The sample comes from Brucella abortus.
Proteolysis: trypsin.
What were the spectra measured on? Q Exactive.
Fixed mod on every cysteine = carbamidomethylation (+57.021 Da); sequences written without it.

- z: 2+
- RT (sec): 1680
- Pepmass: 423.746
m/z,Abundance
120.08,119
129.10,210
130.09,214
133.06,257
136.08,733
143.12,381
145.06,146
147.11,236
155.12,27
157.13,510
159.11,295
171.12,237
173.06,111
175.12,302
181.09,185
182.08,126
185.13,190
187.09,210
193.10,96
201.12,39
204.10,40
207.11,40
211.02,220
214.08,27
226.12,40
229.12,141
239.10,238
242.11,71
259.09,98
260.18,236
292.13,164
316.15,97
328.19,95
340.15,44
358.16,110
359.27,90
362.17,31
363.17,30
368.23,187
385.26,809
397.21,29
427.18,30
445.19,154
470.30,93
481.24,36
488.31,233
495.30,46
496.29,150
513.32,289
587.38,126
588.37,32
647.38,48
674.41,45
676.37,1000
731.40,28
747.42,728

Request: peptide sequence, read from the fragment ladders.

In neutral form, the 2+ precursor at m/z 423.746 has a mass of 845.477 Da.

y ladder from the C-terminus, baseline water + proton = 19.018:
y1 175.12: +156.10 = R
y3 385.26: +210.14 = a gap consistent with L/I + P
y4 513.32: +128.06 = Q
y5 676.37: +163.05 = Y
y6 747.42: +71.05 = A
Gap between the last y ion and the whole peptide (MH+): 99.06 = V

Reading, N- to C-terminus: VAYQ{210.14}R (unresolved stretches are given as masses).

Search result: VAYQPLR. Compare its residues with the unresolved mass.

PL accounts for the 210.14 gap (calc. 210.137).
The whole peptide comes to 845.476 Da, against 845.477 measured.

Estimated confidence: 99%
Matched peaks: 136.08: imm. Y | 143.12: a2 | 175.12: y1 | 226.12: internal QP | 292.13: internal YQ | 363.17: internal AYQ | 368.23: y3-NH3 | 385.26: y3 | 495.30: y4-H2O | 496.29: y4-NH3 | 513.32: y4 | 676.37: y5 | 747.42: y6